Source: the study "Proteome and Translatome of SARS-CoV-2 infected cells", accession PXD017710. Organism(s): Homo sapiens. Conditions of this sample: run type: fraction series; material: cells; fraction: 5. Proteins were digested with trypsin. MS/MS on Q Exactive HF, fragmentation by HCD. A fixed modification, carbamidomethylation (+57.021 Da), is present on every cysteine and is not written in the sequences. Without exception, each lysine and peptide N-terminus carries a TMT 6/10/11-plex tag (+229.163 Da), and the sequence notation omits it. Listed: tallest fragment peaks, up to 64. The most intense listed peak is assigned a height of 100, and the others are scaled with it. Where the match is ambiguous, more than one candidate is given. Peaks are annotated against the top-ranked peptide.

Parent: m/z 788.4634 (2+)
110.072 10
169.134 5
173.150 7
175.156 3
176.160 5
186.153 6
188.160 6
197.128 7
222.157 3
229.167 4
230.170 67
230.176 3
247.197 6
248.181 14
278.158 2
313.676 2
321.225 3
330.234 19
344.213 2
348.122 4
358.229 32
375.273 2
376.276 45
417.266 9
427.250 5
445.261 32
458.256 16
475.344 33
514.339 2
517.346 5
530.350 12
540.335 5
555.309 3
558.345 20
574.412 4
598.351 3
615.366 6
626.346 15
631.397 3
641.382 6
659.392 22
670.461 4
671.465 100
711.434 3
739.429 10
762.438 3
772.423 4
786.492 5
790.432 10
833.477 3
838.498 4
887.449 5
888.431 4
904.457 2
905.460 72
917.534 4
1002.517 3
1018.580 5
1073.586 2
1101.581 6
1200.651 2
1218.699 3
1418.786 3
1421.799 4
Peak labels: 376.276 y1 +K | 475.344 y2 +V | 574.412 y3 +V | 671.465 y4 +P | 786.492 y5 +D | 917.534 y6 +M | 1018.580 y7 +T | 1218.699 y9 +SL | 358.229 b1 +Q | 445.261 b2 +S | 558.345 b3 +L | 659.392 b4 +T | 790.432 b5 +M | 905.460 b6 +D | 1002.517 b7 +P | 1101.581 b8 +V | 1200.651 b9 +V | 427.250 b2-H2O | 540.335 b3-H2O | 641.382 b4-H2O | 772.423 b5-H2O | 887.449 b6-H2O | 888.431 b6-NH3 | 330.234 a1 | 417.266 a2 | 530.350 a3 | 631.397 a4 | 762.438 a5 | 1073.586 a8 | 169.134 internal PV-CO | 197.128 internal PV | 348.122 internal TMD | 230.170 whole tag
Candidates:
1) QSLTMDPVVK, confident, 99%
Modifications: only the fixed ones; Formula: C64[13C]8H124N14[15N]2O20S; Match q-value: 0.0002; Neutral mass: 1574.912 Da; Order not shown by the fragments: none